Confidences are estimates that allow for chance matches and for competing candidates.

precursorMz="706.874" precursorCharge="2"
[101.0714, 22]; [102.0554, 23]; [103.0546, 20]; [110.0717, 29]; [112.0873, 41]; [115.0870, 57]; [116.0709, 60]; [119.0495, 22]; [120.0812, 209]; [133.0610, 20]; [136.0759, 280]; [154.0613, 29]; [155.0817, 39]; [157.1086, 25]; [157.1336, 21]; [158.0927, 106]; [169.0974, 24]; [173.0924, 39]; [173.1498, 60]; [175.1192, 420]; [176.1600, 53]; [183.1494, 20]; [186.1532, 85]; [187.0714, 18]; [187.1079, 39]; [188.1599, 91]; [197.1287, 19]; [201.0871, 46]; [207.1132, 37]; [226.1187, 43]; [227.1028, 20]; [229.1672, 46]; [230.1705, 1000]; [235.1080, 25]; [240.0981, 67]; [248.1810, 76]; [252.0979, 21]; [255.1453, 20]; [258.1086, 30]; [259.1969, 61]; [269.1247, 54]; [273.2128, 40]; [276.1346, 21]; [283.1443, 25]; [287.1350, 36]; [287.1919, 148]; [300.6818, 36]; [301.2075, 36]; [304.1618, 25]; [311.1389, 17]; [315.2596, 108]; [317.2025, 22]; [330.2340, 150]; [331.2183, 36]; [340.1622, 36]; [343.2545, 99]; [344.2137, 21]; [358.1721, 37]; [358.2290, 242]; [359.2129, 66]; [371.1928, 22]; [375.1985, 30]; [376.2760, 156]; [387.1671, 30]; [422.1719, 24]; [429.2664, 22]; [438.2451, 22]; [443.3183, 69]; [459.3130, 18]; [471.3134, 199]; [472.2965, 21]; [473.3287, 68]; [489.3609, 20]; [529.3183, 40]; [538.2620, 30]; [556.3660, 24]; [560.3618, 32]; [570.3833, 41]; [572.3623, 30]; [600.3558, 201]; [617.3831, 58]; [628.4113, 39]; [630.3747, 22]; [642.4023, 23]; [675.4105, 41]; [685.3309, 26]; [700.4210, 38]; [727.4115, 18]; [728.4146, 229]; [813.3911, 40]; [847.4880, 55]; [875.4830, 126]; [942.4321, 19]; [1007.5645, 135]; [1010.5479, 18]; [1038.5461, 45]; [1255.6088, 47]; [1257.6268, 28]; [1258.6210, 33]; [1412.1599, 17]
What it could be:
1. [TMT6plex]-GAIEQFYAER - 0.99
Intensity explained: 64%
Backbone bonds with an ion: 9 of 9
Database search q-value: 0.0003
Species: Emiliania huxleyi
Ions assigned:
101.0714  immonium Q
102.0554  immonium E
112.0873  immonium R-NH3
120.0812  immonium F
136.0759  immonium Y
157.1086  y1-H2O
158.0927  y1-NH3
173.0924  AE-CO internal
175.1192  y1
201.0871  AE internal
207.1132  YA-CO internal
230.1705  intact tag
235.1080  YA internal
240.0981  EQ-H2O internal
258.1086  EQ internal
259.1969  a1
276.1346  QF internal
283.1443  FY-CO internal
287.1350  y2-NH3
287.1919  b1
304.1618  y2
311.1389  FY internal
330.2340  a2
358.1721  y3-NH3
358.2290  b2
371.1928  IEQ internal
375.1985  y3
443.3183  a3
471.3134  b3
538.2620  y4
572.3623  a4
600.3558  b4
685.3309  y5
700.4210  a5
728.4146  b5
813.3911  y6
847.4880  a6
875.4830  b6
942.4321  y7
1010.5479  a7
1038.5461  b7

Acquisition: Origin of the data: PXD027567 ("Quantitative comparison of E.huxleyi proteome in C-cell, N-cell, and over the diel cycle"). The sample was sourced from Emiliania huxleyi. The protein sample was treated with trypsin for digestion. Recorded with HCD fragmentation (instrument: Q Exactive HF).